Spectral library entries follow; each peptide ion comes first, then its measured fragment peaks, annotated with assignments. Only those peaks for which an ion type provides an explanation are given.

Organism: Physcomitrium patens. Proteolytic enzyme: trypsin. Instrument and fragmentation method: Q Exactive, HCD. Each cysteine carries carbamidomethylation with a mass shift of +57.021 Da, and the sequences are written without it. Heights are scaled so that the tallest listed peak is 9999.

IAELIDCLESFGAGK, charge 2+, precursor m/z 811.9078
1196.557	4934 y11
1083.468	6108 y10
968.456	2304 y9
695.330	2069 y7
566.288	2464 y6
427.258	3383 b4
332.190	1489 y4
314.170	9999 b3
243.133	2241 internal-EL
215.138	1401 internal-EL-CO
204.135	1763 y2
201.087	2274 internal-AE
185.128	6991 b2
157.133	4357 a2
129.102	1948 y1-H2O
120.081	4091 imm F
Est. probability: 0.99

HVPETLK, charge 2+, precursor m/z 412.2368
686.411	692 y6
668.404	492 y6-H2O
587.341	6010 y5
569.334	525 y5-H2O
546.264	455 b5-H2O
441.232	920 internal-PETL
361.245	1180 y3
328.150	1869 internal-PET
310.140	558 internal-PET-H2O
260.196	940 y2
237.135	6508 b2
227.103	1531 internal-PE
209.140	9999 a2
147.113	1979 y1
130.087	1604 y1-NH3
129.102	2182 y1-H2O
110.072	5869 imm H
Est. probability: 0.99

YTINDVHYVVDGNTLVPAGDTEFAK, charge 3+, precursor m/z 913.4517
1803.876	574 b16
1574.684	680 b14-NH3
1319.609	680 b11
1204.588	1355 b10
1147.589	576 y11
1105.528	978 b9
1034.523	1986 y10
1006.462	671 b8
935.450	9999 y9
844.388	583 b15-NH3++
843.399	441 b7
838.391	804 y8
796.374	1534 b14++
787.868	2217 b14-NH3++
787.362	1615 b14-H2O++
767.358	1178 y7
595.305	407 y5
571.238	369 internal-PAGDTE
517.762	634 y10++
468.226	3347 y9++
341.146	928 internal-PAGD
268.163	451 internal-VPA
265.117	723 b2
169.097	450 internal-PA
141.102	526 internal-PA-CO
136.076	960 imm Y
Est. probability: 0.99